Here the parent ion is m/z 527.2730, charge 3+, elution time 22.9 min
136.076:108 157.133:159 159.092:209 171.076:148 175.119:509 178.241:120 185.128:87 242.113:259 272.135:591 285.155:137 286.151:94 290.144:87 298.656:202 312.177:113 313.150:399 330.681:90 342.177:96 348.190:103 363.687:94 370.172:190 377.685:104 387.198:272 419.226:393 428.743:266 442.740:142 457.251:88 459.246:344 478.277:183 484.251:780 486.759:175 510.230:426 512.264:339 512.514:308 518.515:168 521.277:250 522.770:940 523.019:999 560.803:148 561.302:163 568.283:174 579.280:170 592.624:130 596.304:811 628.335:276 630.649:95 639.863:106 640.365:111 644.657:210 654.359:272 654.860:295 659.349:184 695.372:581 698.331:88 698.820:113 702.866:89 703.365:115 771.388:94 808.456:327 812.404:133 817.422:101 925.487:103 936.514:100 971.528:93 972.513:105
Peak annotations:
- 175.12: y1
- 312.18: y2
- 459.25: y3
- 596.30: y4
- 298.66: y4^2+
- 695.37: y5
- 348.19: y5^2+
- 272.14: b2
- 457.25: b4
- 771.39: b6
- 579.28: y4-NH3
- 290.14: y4-NH3^2+
- 377.69: b6-NH3^2+
- 342.18: int(QNV)
- 159.09: imm W
Leading candidate: RDGKWQNVHFHR
How sure: almost certain, 99%
Intensity explained: 27%
Backbone bonds with an ion: 8 of 11
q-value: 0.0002
Species: Homo sapiens
Order taken from the database: R1-D2, G3-K4, W5-Q6

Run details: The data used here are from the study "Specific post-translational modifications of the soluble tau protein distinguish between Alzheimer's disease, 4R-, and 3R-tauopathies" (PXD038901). This sample is of Homo sapiens origin. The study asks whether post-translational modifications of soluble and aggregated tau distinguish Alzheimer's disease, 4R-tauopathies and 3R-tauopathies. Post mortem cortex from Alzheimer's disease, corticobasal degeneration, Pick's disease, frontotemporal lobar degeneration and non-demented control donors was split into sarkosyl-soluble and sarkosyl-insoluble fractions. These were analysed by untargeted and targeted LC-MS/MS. Experimental condition: material: post mortem brain cortex. Protein cleavage by trypsin. The measurements used Orbitrap Fusion Lumos as the mass spectrometer and HCD for fragmentation.